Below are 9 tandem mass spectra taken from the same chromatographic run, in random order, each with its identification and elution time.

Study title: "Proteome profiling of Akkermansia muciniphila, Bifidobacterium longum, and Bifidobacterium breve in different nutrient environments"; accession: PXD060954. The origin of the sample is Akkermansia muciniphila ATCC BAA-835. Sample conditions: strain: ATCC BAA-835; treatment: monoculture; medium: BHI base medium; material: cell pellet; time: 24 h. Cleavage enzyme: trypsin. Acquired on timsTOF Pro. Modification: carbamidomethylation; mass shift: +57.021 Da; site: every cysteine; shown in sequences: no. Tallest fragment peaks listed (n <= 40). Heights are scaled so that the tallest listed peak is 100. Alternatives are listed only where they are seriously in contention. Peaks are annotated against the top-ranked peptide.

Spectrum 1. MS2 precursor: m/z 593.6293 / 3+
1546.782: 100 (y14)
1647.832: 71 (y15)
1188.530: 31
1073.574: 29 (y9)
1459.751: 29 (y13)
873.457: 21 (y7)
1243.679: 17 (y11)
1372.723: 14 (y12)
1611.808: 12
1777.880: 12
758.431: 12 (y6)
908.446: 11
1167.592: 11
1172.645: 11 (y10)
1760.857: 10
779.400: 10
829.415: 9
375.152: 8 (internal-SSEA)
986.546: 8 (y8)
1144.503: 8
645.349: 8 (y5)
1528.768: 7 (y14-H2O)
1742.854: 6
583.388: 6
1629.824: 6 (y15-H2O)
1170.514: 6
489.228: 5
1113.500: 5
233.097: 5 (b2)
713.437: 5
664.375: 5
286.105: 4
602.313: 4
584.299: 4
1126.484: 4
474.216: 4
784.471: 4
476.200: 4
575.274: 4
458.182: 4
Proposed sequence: MTSSEAVSIDLNRPMK
P(correct): 99%
RT: 14.9 min

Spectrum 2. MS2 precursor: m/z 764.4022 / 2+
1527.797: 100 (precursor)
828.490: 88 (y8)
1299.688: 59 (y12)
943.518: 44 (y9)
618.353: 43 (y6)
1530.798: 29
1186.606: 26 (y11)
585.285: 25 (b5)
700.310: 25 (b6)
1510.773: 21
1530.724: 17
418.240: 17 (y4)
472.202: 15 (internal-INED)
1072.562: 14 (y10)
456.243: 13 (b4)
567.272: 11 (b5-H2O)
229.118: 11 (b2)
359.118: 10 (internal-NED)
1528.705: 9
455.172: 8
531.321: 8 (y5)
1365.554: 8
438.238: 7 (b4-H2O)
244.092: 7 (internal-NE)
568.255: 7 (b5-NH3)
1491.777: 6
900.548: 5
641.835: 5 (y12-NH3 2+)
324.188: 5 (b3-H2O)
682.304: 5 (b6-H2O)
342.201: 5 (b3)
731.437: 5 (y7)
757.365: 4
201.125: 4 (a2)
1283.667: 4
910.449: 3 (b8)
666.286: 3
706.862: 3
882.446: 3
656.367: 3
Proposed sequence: EVINEDPISISGVR
P(correct): 99%
RT: 17.7 min

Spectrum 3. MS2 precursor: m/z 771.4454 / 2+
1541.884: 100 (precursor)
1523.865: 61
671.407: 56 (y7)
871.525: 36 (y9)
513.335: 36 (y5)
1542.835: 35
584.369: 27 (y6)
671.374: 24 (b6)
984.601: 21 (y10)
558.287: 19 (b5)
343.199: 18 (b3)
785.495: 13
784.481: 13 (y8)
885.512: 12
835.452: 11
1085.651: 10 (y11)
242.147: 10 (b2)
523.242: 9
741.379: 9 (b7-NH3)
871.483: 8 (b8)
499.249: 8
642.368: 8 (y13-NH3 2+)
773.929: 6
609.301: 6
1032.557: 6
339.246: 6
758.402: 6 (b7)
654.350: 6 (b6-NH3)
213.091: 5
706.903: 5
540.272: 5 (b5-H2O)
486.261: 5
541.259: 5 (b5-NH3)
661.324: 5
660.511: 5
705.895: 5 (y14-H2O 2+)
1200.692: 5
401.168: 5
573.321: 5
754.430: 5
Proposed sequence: LQTNTLSISAPGIVK
P(correct): 99%
RT: 18.4 min

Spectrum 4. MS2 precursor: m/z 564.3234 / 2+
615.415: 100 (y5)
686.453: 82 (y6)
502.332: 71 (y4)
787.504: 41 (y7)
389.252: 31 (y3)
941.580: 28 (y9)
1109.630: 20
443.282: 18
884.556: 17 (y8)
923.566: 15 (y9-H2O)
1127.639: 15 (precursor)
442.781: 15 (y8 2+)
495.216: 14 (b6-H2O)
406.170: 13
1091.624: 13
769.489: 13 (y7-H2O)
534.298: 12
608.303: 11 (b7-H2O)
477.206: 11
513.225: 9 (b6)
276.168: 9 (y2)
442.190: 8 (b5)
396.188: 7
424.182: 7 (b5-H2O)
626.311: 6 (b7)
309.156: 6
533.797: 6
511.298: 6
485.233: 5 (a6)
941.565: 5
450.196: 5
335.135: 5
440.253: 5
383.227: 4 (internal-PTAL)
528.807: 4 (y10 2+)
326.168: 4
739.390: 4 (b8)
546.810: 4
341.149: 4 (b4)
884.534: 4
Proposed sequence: ADGPTALILTR
P(correct): 99%
RT: 17.7 min

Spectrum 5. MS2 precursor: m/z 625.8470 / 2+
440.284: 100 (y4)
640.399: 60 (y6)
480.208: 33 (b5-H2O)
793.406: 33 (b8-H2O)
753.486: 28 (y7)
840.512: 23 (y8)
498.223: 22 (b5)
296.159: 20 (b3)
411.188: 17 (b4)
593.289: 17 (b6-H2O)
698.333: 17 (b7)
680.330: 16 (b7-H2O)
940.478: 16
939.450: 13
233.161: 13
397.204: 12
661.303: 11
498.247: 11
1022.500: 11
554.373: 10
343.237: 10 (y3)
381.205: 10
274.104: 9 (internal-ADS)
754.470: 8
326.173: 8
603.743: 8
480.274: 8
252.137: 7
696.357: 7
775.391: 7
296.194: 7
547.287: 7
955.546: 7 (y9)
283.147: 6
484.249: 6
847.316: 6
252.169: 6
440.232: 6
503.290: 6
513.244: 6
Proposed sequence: (pyro)-QIADSLSIPPVK
P(correct): 90%
RT: 21.6 min

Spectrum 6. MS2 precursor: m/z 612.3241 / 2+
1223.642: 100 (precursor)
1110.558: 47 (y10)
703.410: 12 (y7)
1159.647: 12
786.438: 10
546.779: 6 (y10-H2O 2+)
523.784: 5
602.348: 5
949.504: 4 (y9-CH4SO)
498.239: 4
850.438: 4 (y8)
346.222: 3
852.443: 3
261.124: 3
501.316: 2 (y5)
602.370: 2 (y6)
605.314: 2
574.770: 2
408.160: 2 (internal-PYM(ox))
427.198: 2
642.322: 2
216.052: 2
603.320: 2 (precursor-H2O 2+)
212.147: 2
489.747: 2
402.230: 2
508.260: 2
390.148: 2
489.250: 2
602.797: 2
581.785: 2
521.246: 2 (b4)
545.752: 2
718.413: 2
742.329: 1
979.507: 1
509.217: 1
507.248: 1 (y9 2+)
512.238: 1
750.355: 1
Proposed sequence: IPYM(ox)TTIAAAR
P(correct): 99%
RT: 13.8 min

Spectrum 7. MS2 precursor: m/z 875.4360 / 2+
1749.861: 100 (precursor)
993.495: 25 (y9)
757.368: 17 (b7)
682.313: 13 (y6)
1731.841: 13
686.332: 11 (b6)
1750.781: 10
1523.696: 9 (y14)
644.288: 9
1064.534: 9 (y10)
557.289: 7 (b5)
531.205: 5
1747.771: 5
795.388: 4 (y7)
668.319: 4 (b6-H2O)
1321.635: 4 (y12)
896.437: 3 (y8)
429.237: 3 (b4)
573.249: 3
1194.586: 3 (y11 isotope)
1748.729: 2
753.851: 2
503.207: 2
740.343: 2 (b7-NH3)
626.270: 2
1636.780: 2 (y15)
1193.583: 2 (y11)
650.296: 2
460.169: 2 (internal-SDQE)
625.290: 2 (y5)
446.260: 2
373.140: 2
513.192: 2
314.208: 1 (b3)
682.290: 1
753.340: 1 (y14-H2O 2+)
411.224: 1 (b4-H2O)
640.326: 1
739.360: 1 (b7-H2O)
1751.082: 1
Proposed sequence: LLSDQEAPTLGTDAYR
P(correct): 99%
RT: 15.6 min

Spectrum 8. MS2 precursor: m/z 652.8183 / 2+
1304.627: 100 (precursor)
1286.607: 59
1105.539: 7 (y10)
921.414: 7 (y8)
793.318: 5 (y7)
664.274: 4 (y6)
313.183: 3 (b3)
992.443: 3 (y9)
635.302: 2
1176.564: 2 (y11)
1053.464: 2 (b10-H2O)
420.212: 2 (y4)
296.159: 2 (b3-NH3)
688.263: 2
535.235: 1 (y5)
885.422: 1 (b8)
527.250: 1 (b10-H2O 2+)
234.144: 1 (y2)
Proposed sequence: QALAKEEDADSK
P(correct): 99%
RT: 6.5 min

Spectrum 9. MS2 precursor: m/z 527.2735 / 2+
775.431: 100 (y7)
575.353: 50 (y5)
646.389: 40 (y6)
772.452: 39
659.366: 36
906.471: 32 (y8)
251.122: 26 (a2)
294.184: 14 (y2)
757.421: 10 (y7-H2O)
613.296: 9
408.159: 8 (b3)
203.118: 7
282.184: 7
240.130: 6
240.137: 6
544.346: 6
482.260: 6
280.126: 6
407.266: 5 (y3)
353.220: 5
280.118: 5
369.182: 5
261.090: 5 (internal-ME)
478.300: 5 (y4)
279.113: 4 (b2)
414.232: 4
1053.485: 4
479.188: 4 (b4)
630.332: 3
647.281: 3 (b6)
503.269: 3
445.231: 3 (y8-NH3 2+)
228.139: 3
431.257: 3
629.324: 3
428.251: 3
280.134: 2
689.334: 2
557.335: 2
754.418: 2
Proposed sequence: FMEAPAIFK
P(correct): 99%
RT: 19.7 min